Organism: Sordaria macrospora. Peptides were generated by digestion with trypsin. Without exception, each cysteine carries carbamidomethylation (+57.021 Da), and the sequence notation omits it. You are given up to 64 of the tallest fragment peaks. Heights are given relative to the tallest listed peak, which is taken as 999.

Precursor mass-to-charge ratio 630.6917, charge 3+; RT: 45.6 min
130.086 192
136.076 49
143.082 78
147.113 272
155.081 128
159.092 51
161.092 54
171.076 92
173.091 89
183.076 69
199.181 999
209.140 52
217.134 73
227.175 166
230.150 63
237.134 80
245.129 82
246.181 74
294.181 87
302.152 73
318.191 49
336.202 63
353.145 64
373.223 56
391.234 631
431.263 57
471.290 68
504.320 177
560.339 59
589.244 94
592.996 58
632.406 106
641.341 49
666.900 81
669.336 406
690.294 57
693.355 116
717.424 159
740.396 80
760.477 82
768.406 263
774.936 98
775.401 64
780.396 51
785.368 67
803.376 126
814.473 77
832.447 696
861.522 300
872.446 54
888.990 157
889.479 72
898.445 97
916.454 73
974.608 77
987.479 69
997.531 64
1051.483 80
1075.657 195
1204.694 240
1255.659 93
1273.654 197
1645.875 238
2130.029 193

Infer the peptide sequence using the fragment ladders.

From precursor m/z 630.6917 and charge 3+, the neutral mass comes to 1889.053 Da.

y series, reading in from the C-terminus, initial value water plus a proton (19.018):
y1 147.113: +128.095 = K
y2 294.181: +147.068 = F
y3 391.234: +97.053 = P
y4 504.320: +113.086 = L/I
y5 632.406: +128.086 = K
y6 760.477: +128.071 = Q
y7 861.522: +101.045 = T
y8 974.608: +113.086 = L/I
y9 1075.657: +101.049 = T
y10 1204.694: +129.037 = E
The gap from the last y ion to the whole peptide (MH+) is 685.37, which corresponds to unidentified residues

b ladder as read from the N-terminus, with a proton (1.007) as the base:
b2 227.175: +226.168 = possibly L/I + L/I
b? 916.454: +689.279 = unidentified residues

Given the precursor mass, the b ion at 227.175 and the y ion at 1204.694 break bonds that are 459.20 apart: unidentified residues

Combined: <gap 226.168><gap 459.20>ETLTQKLPFK. These steps give only the mass of each gap. L is written for L/I.

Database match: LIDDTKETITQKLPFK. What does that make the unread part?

The gap of 226.168 is LI, calculated 226.168.
The gap of 459.20 is DDTK, calculated 459.197.
Its calculated mass is 1889.051 Da, and the precursor gives 1889.053.

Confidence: near certain, 99%
Fragment annotation: 130.086 [y1-NH3], 147.113 [y1], 199.181 [a2], 217.134 [int PF-CO], 227.175 [b2], 230.150 [int TK], 245.129 [int PF], 294.181 [y2], 373.223 [y3-H2O], 391.234 [y3], 431.263 [y7++], 471.290 [int ITQK], 504.320 [y4], 592.996 [y15+++], 632.406 [y5], 666.900 [y11++], 669.336 [b6-NH3], 717.424 [y12++], 760.477 [y6], 774.936 [y13++], 832.447 [y14++], 861.522 [y7], 888.990 [y15++], 898.445 [b8-H2O], 916.454 [b8], 974.608 [y8], 1075.657 [y9], 1204.694 [y10], 1645.875 [y14-H2O]